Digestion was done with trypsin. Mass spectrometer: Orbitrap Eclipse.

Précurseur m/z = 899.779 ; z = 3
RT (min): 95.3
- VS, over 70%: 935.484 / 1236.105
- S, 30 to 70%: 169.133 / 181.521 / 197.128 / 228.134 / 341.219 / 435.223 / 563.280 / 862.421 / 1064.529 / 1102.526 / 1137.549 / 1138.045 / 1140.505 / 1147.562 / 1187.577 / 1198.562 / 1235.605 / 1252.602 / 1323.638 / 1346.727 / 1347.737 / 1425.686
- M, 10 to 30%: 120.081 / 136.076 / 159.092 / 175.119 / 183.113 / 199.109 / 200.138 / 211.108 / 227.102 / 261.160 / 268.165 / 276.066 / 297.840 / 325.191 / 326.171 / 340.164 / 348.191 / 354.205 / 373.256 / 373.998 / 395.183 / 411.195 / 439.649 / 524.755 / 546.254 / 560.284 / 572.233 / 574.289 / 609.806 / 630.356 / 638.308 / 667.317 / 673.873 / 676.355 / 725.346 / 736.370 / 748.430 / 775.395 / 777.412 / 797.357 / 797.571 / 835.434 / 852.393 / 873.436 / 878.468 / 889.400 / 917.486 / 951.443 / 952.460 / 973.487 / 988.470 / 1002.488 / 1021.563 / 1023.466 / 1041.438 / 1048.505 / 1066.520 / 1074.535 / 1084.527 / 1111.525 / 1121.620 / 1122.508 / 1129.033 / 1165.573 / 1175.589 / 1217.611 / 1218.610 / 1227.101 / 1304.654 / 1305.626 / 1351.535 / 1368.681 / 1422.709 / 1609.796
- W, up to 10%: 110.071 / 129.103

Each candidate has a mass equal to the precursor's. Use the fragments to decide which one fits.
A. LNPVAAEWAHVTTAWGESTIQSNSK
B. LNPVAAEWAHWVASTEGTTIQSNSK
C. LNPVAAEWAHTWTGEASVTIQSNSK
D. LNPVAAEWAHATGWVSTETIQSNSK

Answer: B (LNPVAAEWAHWVASTEGTTIQSNSK).

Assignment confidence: 99%
Peak identities:
* 110.071 = immonium H
* 129.103 = y1-H2O
* 159.092 = immonium W
* 200.138 = a2
* 211.108 = b2-NH3
* 228.134 = b2
* 268.165 = internal-PVA
* 325.191 = b3
* 348.191 = y3
* 395.183 = internal-WAH
* 435.223 = y4
* 546.254 = y5-NH3
* 563.280 = y5
* 574.289 = y11-H2O 2+
* 638.308 = b11 2+
* 676.355 = y6
* 777.412 = y7
* 873.436 = y16 2+
* 878.468 = y8
* 917.486 = y9-H2O
* 935.484 = y9
* 952.460 = b18-NH3 2+
* 1002.488 = b19-H2O 2+
* 1064.529 = y10
* 1066.520 = y19 2+
* 1129.033 = y21-NH3 2+
* 1137.549 = y21 2+
* 1138.045 = y21 2+ M+1
* 1147.562 = y11-H2O
* 1165.573 = y11
* 1175.589 = b22 2+
* 1227.101 = y23-NH3 2+
* 1235.605 = y23 2+
* 1236.105 = y23 2+ M+1
* 1252.602 = y12
* 1305.626 = y13-H2O
* 1323.638 = y13
* 1422.709 = y14